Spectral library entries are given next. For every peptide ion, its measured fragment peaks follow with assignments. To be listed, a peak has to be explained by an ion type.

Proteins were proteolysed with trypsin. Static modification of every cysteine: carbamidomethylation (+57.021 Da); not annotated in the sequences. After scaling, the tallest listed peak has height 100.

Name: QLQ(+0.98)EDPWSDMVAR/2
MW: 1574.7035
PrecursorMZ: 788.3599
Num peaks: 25
102.0550 8 imm(E)
175.1184 11 y1
214.1542 26 a2
224.1385 11 b2-H2O
225.1226 13 b2-NH3
241.0808 11 internal Q(+0.98)E-H2O
242.1489 10 b2
256.1432 10 internal PW-CO
259.0914 9 internal Q(+0.98)E
284.1382 6 internal PW
353.1807 7 b3-H2O
354.1645 12 b3-NH3
356.1075 11 internal Q(+0.98)ED-H2O
371.1914 5 b3
374.1185 5 internal Q(+0.98)ED
481.2294 10 y8++
482.2239 6 b4-H2O
597.2491 21 b5-H2O
678.3212 18 y6
779.3502 21 p-H2O++
864.4012 11 y7
961.4520 100 y8
1076.4780 13 y9
1205.5212 11 y10
1334.5626 20 y11
How sure: 99%

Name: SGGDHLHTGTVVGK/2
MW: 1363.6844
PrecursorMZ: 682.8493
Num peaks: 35
110.0713 10 imm(H)
129.1022 37 y1-H2O
130.0863 14 y1-NH3
147.1127 34 y1
186.1234 18 y2-H2O
204.1341 100 y2
251.1496 8 internal HL
303.2023 51 y3
402.2710 9 y4
426.1724 16 a5
454.1673 29 b5
473.2117 43 b10-H2O++
482.2168 52 b10++
522.7457 32 b11-H2O++
524.7980 22 y10++
531.7502 20 b11++
539.2565 22 a6
560.3398 12 y6
567.2495 31 b6
661.3859 22 y7
673.8416 33 p-H2O++
676.3145 10 a7
704.3104 22 b7
780.4349 10 y8-H2O
787.3477 8 b8-H2O
798.4454 56 y8
805.3567 11 b8
911.5332 18 y9
945.4177 21 b10-H2O
963.4261 20 b10
1034.4960 9 a11
1044.4839 21 b11-H2O
1062.4954 34 b11
1161.5619 33 b12
1218.5813 9 b13
How sure: 99%

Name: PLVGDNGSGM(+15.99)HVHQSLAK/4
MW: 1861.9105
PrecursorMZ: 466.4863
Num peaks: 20
110.0718 19 imm(H)
129.1025 32 y1-H2O
130.0864 21 y1-NH3
147.1130 37 y1
183.1496 100 a2
211.1444 38 b2
218.1504 19 y2
310.2128 16 b3
367.2333 10 b4
418.2664 10 y4
460.2595 11 y8++
482.2613 32 b5
530.2891 12 y10-CH4SO++
546.3254 11 y5
562.2890 16 y10++
573.8046 10 y11-CH4SO++
605.8051 8 y11++
683.3829 21 y6
768.8483 12 y15-NH3++
782.4474 10 y7
How sure: 99%